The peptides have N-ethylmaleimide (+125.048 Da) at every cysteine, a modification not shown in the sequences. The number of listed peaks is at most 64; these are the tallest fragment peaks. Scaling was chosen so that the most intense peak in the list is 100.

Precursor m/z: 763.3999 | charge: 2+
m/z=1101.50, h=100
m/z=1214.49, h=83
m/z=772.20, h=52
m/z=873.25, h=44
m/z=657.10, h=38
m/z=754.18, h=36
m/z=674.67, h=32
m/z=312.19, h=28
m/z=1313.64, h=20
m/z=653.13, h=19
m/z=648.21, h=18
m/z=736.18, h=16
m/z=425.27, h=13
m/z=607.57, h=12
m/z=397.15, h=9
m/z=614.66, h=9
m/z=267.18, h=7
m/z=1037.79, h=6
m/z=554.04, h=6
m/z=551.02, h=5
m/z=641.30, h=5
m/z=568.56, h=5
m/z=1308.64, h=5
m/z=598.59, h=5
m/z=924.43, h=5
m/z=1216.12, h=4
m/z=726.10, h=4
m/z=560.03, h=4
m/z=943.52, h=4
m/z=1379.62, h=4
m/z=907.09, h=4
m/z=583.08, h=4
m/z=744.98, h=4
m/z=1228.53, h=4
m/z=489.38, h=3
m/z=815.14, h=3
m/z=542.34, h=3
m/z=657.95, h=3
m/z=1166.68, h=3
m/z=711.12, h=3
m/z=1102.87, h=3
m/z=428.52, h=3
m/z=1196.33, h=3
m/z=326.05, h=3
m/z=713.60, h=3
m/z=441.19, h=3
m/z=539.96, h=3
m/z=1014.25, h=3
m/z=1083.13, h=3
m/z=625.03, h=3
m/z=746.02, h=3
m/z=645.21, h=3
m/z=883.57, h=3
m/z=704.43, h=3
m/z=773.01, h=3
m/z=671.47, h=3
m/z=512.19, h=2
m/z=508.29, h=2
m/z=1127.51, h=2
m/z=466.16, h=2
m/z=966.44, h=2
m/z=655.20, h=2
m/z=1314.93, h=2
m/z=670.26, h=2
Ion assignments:
mz,ion
489.38,y5
772.20,y8 +PDA
873.25,y9 +T
1101.50,y10 +C
1214.49,y11 +L
607.57,y11²⁺
1313.64,y12 +V
657.10,y12²⁺
312.19,b3 +VLV
425.27,b4 +L
653.13,b5 +C
966.44,b8 +TPD
1166.68,b10 +AE
1308.64,b12 +AA
1379.62,b13 +A
648.21,y12-H2O²⁺
397.15,a4
754.18,precursor-H2O²⁺
773.01,y8 iso1
Assignment: VLVLCTPDAEAAAK
Probability: 99%
Other contenders: -
Chemical formula: C67H112N16O22S
Mass error: -0.3 ppm
Intensity explained: 71%
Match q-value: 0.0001
Measured neutral mass: 1524.785 Da
Order not fixed by the main ion series: V1-L2, P7-D8

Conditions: Digestion protease: trypsin. The instrument in this experiment was Orbitrap Fusion Lumos; ions were fragmented by CID. MS2 resolution: low (0.5 m/z tolerance).